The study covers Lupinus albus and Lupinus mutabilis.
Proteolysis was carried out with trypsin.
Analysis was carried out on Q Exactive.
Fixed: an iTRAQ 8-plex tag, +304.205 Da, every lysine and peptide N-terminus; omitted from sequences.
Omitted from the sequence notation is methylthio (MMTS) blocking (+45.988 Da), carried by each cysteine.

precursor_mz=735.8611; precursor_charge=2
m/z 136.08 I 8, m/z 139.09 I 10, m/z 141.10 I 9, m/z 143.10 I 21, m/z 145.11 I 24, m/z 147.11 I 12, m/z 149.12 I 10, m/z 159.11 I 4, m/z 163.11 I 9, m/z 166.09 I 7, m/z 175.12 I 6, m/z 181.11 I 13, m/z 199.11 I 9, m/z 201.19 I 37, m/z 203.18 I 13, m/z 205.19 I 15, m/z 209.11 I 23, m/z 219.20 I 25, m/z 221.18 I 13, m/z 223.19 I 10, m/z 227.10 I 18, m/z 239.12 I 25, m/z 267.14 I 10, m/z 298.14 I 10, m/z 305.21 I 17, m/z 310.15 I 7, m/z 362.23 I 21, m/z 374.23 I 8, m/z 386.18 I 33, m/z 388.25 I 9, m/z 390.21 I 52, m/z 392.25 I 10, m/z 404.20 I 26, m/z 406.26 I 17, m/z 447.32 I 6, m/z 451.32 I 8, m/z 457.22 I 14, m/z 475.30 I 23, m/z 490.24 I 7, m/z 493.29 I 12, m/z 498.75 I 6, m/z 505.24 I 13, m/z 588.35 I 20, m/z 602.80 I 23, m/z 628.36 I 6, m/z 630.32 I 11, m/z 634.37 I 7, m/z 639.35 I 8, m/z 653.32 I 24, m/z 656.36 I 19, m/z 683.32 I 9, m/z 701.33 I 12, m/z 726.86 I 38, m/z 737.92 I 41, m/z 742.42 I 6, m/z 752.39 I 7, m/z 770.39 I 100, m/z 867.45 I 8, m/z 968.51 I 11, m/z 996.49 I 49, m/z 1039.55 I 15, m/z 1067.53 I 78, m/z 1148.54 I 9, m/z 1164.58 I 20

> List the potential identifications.
TSYNPEAHTF
P(correct): 99%
Next best: none found

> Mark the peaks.
770.39: b4, 1067.53: b7, 996.49: b6, 726.86: precursor-18^2, 386.18: y3-18, 239.12: int HT, 653.32: b9^2, 602.80: b8^2, 209.11: int AH, 656.36: b3, 227.10: int PE, 406.26: b1, 305.21: tag ion, 457.22: y4-18, 493.29: b2, 701.33: y6, 968.51: a6, 267.14: y2, 298.14: int PEA, 683.32: y6-18, 867.45: b5, 136.08: Y immonium, 166.09: y1, 752.39: b4-18, 310.15: int AHT, 628.36: a3

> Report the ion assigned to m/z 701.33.
The ion observed at m/z 701.33 is y6. It represents the last 6 residues (PEAHTF), charge 1+.

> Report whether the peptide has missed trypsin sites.
No missed sites.

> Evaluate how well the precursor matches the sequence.
A theoretical m/z of 735.8620 puts the error at -1.2 ppm.

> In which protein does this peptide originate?
Putative cytosol alanyl aminopeptidase (Lalb_Chr05g0224671, A0A6A4QL29, Lupinus albus), residues 183 to 192 (other genes whose proteins hold it: 4).